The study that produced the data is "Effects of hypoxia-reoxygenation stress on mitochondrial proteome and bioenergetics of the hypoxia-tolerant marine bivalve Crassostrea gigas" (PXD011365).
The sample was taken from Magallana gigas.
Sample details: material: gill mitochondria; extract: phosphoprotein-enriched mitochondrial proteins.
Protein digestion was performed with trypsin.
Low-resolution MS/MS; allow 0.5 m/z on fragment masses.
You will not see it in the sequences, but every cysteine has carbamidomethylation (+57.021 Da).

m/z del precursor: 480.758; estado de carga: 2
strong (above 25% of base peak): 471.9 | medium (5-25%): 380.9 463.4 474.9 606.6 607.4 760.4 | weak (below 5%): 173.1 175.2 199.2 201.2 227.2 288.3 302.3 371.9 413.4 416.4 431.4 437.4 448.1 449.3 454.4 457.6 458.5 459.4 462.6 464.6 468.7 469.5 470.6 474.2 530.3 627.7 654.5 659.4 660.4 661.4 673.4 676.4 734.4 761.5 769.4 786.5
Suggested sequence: SLTENQIR
How sure: confident
Matched intensity: 68% | Cleavages seen: 5 of 7 | Precursor neutral mass: 959.501 Da
Fragment ions: 471.9 -> parent-H2O++; 760.4 -> y6; 380.9 -> y6++; 173.1 -> a2; 530.3 -> y4; 659.4 -> y5; 201.2 -> b2; 761.5 -> y6 isotope; 786.5 -> b7; 288.3 -> y2; 660.4 -> y5 isotope